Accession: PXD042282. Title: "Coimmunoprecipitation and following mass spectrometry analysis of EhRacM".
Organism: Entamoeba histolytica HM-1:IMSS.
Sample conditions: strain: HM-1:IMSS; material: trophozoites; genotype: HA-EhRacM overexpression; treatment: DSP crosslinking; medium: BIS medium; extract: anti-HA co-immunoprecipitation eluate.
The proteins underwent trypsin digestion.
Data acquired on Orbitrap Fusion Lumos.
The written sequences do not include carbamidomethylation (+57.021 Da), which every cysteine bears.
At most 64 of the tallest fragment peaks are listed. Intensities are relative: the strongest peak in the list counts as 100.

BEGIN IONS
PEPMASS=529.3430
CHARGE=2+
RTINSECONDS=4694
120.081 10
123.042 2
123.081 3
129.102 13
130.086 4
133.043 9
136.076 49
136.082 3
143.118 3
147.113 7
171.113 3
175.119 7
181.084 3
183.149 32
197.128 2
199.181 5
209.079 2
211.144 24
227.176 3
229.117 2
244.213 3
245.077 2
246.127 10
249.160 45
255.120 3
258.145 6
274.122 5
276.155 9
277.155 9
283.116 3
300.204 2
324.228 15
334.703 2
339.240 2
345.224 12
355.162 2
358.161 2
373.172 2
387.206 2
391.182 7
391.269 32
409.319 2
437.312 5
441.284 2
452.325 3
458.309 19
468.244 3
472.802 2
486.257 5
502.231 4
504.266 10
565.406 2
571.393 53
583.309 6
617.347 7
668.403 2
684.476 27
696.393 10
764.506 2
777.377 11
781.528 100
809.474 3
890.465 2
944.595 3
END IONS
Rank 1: IYPLLLGIR 99%
Chemical formula: C52H88N12O11
Bond coverage: 7 of 8
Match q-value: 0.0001
Protein match: Rhodanese domain-containing protein (EHI_177300, C4LY34)
Position in protein: 38-46
Taxon: Entamoeba histolytica
Neutral mass: 1056.671 Da
Order not fixed by the main ion series: G7-I8
Annotation: 136.076 imm(Y), 143.118 int LG-CO, 171.113 int LG, 175.119 y1, 183.149 int PL-CO, 199.181 int LL-CO, 211.144 int PL, 227.176 int LL, 249.160 a2, 277.155 b2, 324.228 int PLL, 345.224 y3, 391.269 y7++, 437.312 int PLLL, 441.284 y4-NH3, 458.309 y4, 472.802 y8++, 571.393 y5, 684.476 y6, 764.506 y7-NH3, 781.528 y7, 944.595 y8